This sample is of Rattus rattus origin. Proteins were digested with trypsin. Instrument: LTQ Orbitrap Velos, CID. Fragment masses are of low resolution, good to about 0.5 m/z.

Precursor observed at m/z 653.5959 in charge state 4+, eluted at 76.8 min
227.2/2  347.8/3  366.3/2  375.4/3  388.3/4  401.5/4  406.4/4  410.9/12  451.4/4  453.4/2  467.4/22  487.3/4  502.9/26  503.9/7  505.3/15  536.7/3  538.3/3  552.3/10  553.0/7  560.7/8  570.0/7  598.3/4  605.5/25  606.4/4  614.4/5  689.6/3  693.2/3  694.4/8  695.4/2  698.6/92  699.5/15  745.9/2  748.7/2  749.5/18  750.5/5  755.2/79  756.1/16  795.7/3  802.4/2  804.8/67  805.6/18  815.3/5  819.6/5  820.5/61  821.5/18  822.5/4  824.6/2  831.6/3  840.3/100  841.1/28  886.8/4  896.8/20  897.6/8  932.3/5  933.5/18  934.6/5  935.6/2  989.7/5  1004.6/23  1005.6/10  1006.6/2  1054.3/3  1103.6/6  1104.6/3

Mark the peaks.
  347.8 y5^2+
  406.4 b1
  410.9 b5^2+
  467.4 b6^2+
  487.3 b2-18
  505.3 b2
  538.3 y4
  605.5 y10^2+
  694.4 y5
  695.4 y5 13C
  698.6 y12^2+
  749.5 b4
  750.5 b4 13C
  755.2 y13^2+
  802.4 b5-18
  804.8 y14^2+
  820.5 b5
  821.5 b5 13C
  840.3 y15^2+
  896.8 y16^2+
  933.5 b6
  934.6 b6 13C
  989.7 y18^2+
  1004.6 b7
  1005.6 b7 13C
  1054.3 y19^2+

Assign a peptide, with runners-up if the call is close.
(+304.21)-TVEDAIAVLSVAEEADRHPER
Confidence: 99%

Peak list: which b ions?
b1, b2, b4, b5, b6 and b7.

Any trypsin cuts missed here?
The count is 1, after R17.